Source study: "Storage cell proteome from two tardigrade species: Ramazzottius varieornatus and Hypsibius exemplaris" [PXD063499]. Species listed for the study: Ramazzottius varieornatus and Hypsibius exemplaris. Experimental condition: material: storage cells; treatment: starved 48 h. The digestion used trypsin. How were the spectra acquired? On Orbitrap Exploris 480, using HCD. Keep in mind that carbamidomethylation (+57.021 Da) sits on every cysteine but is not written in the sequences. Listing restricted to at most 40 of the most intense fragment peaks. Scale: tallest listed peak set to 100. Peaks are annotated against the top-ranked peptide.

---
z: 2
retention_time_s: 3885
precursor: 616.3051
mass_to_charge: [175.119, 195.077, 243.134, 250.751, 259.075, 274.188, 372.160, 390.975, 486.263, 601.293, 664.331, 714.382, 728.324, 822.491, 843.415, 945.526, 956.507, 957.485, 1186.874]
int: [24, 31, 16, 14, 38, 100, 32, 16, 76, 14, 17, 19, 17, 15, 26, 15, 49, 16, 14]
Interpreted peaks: y1 +R at 175.119 | y2 +V at 274.188 | y4 +PD at 486.263 | y5 +D at 601.293 | y6 +L at 714.382 | y7 +E at 843.415 | y8 +L at 956.507 | b2-NH3 at 259.075 | b3-NH3 at 372.160 | b6-H2O at 728.324 | int(LE) at 243.134
Call: QM(ox)LELDPDVR
Estimated confidence: confident, 99%
Theoretical neutral mass: 1230.5914 Da | Precursor mass error: +3.4 ppm | Intensity explained: 75% | Backbone bonds with an ion: 7 of 9 | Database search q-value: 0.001 | Precursor neutral mass: 1230.596 Da | Order taken from the database: Q1-M2, P7-D8